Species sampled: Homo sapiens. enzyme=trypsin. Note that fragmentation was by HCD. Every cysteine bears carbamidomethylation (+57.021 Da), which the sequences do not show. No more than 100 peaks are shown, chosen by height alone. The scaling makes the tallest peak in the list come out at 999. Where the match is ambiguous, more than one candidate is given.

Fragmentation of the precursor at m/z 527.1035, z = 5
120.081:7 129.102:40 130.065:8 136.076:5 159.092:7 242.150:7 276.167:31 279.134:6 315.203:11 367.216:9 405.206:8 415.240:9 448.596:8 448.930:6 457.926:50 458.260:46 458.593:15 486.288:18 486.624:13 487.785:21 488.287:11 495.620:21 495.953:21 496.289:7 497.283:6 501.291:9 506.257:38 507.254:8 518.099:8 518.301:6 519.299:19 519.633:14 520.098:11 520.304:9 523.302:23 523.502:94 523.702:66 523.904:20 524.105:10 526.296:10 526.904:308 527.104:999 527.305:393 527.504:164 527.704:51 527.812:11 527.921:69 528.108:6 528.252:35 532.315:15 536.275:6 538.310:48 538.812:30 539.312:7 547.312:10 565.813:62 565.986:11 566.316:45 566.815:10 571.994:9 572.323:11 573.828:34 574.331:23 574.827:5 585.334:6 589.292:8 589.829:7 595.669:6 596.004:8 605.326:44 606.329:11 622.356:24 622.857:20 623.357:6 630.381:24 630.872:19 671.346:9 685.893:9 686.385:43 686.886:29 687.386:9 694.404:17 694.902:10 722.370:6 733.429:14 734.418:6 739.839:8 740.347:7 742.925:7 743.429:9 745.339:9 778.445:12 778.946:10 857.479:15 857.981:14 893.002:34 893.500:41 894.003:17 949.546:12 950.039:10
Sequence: ESTLRRLHHIQIATGAIKVTETR picked at isotope +1 - 90%
Modifications: none
Molecular formula: C113H196N38O34
Explained intensity: 85%
Cleavages seen: 14 of 22
Organism: Homo sapiens
Precursor neutral mass: 2630.481 Da (M+1 peak)
Order not fixed by the main ion series: E1-H8, T22-R23
Peak identities: 242.150 int(IQ); 276.167 y2; 367.216 y6^2; 405.206 y3; 415.240 b10^3; 457.926 b11^3; 458.260 int(KVTE); 487.785 y9^2; 488.287 y9^2 M+1; 495.620 b12^3; 495.953 b12^3 M+1; 496.289 b12^3 M+2; 497.283 b8^2; 501.291 int(LHHI); 506.257 y4; 519.299 b13^3; 519.633 b13^3 M+1; 523.302 precursor-H2O^5; 523.502 precursor-NH3^5; 523.702 precursor-NH3^5 M+1; 523.904 precursor-NH3^5 M+2; 524.105 precursor-NH3^5 M+3; 526.904 precursor^5; 527.104 precursor^5 M+1; 527.305 precursor^5 M+2; 527.504 precursor^5 M+3; 538.310 y10^2; 538.812 y10^2 M+1; 539.312 y10^2 M+2; 565.813 b9^2; 566.316 b9^2 M+1; 566.815 b9^2 M+2; 571.994 b15^3; 572.323 b15^3 M+1; 573.828 y11^2; 574.331 y11^2 M+1; 574.827 y11^2 M+2; 595.669 b16^3; 596.004 b16^3 M+1; 605.326 y5; 606.329 y5 M+1; 622.356 b10^2; 622.857 b10^2 M+1; 623.357 b10^2 M+2; 685.893 y13-NH3^2; 686.385 b11^2; 686.886 b11^2 M+1; 687.386 b11^2 M+2; 694.404 y13^2; 694.902 y13^2 M+1; 734.418 b12-NH3^2; 742.925 b12^2; 743.429 b12^2 M+1; 778.445 b13^2; 778.946 b13^2 M+1; 857.479 b15^2; 857.981 b15^2 M+1; 893.002 b16^2; 893.500 b16^2 M+1; 894.003 b16^2 M+2; 949.546 b17^2; 950.039 b17^2 M+1